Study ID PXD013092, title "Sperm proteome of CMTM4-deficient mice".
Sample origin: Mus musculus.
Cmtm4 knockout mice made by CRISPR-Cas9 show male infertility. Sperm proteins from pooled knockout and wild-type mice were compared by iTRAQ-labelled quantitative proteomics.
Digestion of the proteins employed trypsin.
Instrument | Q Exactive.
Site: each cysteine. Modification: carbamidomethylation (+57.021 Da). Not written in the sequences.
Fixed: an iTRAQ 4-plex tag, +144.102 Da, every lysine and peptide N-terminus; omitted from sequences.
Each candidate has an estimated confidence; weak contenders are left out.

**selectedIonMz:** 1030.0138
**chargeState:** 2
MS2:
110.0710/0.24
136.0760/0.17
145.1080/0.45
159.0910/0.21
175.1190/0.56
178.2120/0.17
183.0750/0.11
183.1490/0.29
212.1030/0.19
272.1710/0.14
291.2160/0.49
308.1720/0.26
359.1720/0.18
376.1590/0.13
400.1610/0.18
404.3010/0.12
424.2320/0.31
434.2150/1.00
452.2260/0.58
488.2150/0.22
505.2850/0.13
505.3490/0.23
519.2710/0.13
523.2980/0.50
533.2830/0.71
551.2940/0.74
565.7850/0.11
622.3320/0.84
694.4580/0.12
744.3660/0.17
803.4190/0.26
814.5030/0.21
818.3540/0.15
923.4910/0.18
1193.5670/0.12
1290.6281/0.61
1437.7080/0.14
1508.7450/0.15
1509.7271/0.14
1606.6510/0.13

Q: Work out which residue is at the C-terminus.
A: Arginine (R)

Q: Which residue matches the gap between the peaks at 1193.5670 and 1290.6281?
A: Here the gap is 97.0611, a match for proline (P) with its residue mass of 97.0528.

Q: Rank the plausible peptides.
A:
* YGSVAFPNFEQGVACLR | 99%

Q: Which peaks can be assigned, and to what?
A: 136.0760 immonium Y; 145.1080 tag ion; 175.1190 y1; 212.1030 int(PN); 308.1720 b1; 359.1720 int(FPN); 424.2320 a3; 434.2150 b3-H2O; 452.2260 b3; 488.2150 int(PNFE); 519.2710 y4; 523.2980 a4; 533.2830 b4-H2O; 551.2940 b4; 622.3320 b5; 803.4190 y7; 1193.5670 y10; 1290.6281 y11; 1508.7450 y13

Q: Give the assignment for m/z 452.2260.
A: m/z 452.2260 is due to b3, that is, the first 3 residues (YGS), charge 1+.

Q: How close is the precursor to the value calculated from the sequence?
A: Theory gives m/z 1030.0130; the error is then +0.8 ppm.

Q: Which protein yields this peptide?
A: Alkyldihydroxyacetonephosphate synthase, peroxisomal (Agps, Q8C0I1), residues 377 to 393.